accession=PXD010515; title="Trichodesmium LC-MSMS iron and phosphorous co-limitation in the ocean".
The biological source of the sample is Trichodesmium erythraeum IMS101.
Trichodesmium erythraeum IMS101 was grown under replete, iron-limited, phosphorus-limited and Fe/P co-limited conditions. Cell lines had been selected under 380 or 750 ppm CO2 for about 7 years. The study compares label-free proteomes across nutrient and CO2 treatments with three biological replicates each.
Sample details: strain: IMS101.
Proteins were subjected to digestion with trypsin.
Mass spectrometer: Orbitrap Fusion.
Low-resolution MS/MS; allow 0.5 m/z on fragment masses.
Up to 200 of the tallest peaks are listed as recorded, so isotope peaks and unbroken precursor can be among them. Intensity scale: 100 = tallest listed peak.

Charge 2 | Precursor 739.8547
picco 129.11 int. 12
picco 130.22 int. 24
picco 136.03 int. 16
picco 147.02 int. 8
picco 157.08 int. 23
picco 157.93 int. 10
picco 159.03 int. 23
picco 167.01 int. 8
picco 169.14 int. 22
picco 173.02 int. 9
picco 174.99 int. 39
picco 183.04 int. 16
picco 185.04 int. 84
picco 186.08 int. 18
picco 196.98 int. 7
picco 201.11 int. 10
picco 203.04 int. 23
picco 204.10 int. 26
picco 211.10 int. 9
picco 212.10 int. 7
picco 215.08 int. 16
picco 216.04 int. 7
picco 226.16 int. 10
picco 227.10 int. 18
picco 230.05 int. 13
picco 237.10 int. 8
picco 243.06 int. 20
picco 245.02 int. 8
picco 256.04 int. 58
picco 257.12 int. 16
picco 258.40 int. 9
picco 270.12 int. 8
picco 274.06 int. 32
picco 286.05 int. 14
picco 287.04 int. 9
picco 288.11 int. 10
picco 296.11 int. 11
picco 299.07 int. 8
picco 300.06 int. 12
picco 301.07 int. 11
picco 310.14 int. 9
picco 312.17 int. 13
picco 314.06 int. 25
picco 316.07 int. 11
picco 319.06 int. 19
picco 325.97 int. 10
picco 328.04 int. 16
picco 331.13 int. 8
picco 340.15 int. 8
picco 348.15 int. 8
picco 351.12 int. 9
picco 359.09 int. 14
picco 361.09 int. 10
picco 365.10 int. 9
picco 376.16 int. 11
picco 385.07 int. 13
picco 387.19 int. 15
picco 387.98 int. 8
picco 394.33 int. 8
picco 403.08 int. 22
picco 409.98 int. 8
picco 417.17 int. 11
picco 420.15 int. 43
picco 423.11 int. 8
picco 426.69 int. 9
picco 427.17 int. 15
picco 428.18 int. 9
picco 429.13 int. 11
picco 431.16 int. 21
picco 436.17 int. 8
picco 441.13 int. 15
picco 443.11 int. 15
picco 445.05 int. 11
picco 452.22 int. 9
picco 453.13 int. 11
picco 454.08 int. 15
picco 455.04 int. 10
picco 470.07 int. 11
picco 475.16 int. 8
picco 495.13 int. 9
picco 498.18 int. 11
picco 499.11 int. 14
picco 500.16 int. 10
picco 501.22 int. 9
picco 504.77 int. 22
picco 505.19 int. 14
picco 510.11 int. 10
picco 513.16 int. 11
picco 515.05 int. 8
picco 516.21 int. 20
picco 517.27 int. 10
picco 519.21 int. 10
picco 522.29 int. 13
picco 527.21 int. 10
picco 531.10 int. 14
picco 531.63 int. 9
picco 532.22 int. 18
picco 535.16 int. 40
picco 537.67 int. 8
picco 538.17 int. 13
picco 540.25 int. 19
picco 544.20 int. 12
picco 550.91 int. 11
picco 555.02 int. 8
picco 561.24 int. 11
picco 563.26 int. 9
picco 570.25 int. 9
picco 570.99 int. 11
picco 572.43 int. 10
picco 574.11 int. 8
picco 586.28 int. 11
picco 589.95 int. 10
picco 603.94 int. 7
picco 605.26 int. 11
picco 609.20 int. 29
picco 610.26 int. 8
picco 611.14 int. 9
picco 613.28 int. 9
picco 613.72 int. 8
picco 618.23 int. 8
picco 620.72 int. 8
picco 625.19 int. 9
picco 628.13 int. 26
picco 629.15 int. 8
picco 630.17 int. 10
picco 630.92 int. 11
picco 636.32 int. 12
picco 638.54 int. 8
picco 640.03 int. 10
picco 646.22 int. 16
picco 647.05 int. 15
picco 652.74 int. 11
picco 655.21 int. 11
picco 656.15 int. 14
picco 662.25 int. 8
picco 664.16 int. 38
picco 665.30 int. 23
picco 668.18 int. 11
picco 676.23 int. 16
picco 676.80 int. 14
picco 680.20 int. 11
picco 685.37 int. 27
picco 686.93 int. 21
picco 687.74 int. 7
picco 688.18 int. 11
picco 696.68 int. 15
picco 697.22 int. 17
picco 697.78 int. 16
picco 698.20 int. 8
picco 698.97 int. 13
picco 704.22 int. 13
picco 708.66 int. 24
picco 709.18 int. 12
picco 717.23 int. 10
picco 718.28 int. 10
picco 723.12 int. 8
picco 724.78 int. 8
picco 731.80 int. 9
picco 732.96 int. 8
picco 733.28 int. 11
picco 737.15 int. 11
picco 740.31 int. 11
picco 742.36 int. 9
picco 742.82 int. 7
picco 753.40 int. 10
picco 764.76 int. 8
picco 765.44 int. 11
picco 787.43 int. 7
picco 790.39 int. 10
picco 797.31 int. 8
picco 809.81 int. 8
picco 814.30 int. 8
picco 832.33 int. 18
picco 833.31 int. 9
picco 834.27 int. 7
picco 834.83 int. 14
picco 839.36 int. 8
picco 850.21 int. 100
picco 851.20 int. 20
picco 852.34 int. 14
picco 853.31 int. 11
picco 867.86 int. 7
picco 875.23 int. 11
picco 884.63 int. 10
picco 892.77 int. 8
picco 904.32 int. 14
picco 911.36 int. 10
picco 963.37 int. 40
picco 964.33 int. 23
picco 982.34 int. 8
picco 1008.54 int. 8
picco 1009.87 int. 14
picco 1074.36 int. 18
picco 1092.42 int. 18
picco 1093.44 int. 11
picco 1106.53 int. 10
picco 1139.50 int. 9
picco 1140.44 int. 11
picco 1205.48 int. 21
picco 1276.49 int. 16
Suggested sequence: TTALEIWEDTDGK, 99%
Mods: none; Chemical formula: C64H99N15O25; Calculated mass: 1477.6937 Da; Backbone bonds with an ion: 11 of 12; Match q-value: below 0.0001; From protein: Cysteine synthase (Tery_1235, Q116I9); Position in protein: 161-173; Species: Trichodesmium erythraeum; Precursor neutral mass: 1477.695 Da; Order not fixed by the main ion series: none
Fragment ions: 147.02 (y1), 159.03 (Imm-W), 174.99 (a2), 185.04 (b2-18), 203.04 (b2), 204.10 (y2), 256.04 (b3-18), 274.06 (b3), 319.06 (y3), 387.19 (b4), 420.15 (y4), 498.18 (b5-18), 516.21 (b5), 535.16 (y5), 664.16 (y6), 787.43 (a7), 797.31 (b7-18), 850.21 (y7), 851.20 (y7 13C), 963.37 (y8), 964.33 (y8 13C), 1092.42 (y9), 1093.44 (y9 13C), 1205.48 (y10), 1276.49 (y11)